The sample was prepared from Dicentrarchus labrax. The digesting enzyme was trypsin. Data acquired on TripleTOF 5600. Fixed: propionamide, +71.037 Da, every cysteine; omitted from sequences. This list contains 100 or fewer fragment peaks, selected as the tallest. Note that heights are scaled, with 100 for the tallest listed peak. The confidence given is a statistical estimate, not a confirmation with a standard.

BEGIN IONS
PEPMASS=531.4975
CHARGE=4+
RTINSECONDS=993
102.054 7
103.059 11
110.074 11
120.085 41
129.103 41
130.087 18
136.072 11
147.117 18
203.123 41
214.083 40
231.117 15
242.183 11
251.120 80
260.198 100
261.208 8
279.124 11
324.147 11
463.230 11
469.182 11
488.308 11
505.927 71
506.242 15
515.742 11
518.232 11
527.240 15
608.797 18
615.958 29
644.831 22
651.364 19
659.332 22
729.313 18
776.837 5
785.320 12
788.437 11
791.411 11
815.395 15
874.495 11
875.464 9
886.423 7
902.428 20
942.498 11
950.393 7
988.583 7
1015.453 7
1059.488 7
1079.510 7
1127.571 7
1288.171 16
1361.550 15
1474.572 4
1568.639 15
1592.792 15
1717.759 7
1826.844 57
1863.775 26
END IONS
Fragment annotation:
E immonium: 102.054
H immonium: 110.074
y1-H2O: 129.103
y1-NH3: 130.087
y2: 260.198
y4: 488.308
parent-NH3++++: 527.240
y5: 651.364
y6: 788.437
y13++: 815.395
b15: 1863.775
Call: FM(+15.99)QASEDHMKNHYLDLK - 65% / FMQASEDHM(+15.99)KNHYLDLK - 25%
Protein: Nucleoside diphosphate kinase B (LOC127374644, A0A8C4HBL2); Location: 37-53; Neutral mass: 2121.961 Da